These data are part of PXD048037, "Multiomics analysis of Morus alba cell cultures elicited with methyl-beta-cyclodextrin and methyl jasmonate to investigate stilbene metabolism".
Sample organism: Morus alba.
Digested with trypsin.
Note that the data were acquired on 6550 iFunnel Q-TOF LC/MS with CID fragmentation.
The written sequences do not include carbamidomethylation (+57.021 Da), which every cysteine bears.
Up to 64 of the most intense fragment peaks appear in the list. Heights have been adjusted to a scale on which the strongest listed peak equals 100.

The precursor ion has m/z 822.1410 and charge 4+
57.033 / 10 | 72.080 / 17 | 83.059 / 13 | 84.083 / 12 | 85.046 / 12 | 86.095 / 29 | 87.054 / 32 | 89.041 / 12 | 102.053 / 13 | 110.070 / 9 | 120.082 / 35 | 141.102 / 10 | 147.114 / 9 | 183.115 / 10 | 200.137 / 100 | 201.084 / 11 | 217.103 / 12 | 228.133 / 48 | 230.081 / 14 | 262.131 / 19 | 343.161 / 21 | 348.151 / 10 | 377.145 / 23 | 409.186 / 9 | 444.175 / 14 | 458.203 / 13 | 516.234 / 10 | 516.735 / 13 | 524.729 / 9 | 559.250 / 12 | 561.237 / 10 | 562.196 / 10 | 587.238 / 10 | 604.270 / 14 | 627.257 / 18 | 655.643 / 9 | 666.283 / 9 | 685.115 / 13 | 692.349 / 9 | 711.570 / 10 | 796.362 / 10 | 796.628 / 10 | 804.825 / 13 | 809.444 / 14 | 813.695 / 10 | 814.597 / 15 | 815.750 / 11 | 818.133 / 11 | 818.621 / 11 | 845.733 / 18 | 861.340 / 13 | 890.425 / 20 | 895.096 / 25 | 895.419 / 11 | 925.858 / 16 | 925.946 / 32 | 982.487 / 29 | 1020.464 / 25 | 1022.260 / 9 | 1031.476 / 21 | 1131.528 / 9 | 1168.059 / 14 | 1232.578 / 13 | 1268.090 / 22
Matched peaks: 72.080 = imm V, 86.095 = imm L/I, 87.054 = a1, 102.053 = imm E, 110.070 = imm H, 120.082 = imm F, 147.114 = y1, 200.137 = a2, 228.133 = b2, 343.161 = b3, 348.151 = FAE internal, 377.145 = DNF internal, 409.186 = NFF internal, 516.234 = y9^2+, 587.238 = b5-17, 604.270 = b5, 627.257 = y5, 845.733 = y23^3+, 890.425 = y16^2+, 925.946 = y17^2+, 982.487 = y18^2+, 1031.476 = y9, 1168.059 = y21^2+, 1232.578 = y22^2+, 1268.090 = y23^2+
Putative peptide: NIDNFFAENEQLAMNPAHVVPGIHYSDDK
Match confidence: high, 90%
Modified residues: none
Molecular formula: C145H213N39O47S
Theoretical neutral mass: 3284.5197 Da
Mass error: +4.6 ppm
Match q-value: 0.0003
Residues whose order the peaks leave open: N1-I2, N4-F5, N9-Q11, M14-V20, P21-H24, Y25-D28